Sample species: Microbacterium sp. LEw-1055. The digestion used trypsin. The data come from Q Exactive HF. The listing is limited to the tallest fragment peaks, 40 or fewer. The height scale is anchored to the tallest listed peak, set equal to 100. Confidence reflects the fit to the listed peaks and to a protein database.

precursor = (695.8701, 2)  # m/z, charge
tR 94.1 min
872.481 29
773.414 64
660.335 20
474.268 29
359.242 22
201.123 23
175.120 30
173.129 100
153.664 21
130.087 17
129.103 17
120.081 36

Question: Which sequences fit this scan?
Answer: SLGNFVLADDALR
Probability correct: 0.99
Next best: none found

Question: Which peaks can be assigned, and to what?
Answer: 120.08 is imm F; 173.13 is a2; 175.12 is y1; 201.12 is b2; 359.24 is y3; 474.27 is y4; 660.34 is y6; 773.41 is y7; 872.48 is y8

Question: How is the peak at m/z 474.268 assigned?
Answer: The peak at m/z 474.268 belongs to y4, i.e. the last 4 residues (DALR), charge 1+.

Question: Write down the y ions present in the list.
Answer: y1, y3, y4, y6, y7 and y8.